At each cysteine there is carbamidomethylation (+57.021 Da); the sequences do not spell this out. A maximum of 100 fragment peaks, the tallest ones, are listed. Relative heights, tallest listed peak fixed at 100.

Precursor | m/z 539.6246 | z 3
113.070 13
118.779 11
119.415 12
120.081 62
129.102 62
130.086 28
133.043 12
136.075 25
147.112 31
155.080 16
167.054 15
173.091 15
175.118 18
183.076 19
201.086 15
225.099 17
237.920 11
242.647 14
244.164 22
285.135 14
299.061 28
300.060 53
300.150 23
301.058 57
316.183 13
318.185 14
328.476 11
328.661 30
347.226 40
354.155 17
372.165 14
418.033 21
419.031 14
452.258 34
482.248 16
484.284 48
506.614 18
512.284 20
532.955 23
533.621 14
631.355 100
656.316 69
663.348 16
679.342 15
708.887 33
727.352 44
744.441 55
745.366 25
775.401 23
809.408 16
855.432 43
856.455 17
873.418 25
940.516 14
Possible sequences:
#1 EALRM[Oxidation]GAQIFHSLK (confidence 99%)
Mods: oxidation on M5 | Molecular formula: C71H117N21O20S | Precursor error: +0.9 ppm | Order not shown by the fragments: E1-A2, L3-A7
Fragment annotation: 147.11 is y1, 347.23 is y3, 484.28 is y4, 242.65 is y4(2+), 631.36 is y5, 316.18 is y5(2+), 744.44 is y6, 708.89 is y12(2+), 201.09 is b2, 745.37 is b7, 873.42 is b8, 679.34 is b12(2+), 129.10 is y1-18, 130.09 is y1-17, 183.08 is b2-18, 452.26 is b4-18, 300.15 is b5-18(2+), 656.32 is b6-18, 328.66 is b6-18(2+), 727.35 is b7-18, 173.09 is a2, 533.62 is parent-18(3+), 225.10 is int(HS), 285.14 is int(FH), 354.16 is int(FHS-18), 372.17 is int(FHS), 120.08 is Imm-F

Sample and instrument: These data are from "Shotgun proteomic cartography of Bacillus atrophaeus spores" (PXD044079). Material from Bacillus atrophaeus ATCC 9372 was analysed. Conditions of this sample: strain: ATCC 9372; material: spores; extract: SDS-PAGE single band, trypsin digest. Proteins were subjected to digestion with trypsin. The instrument in this experiment was Q Exactive HF.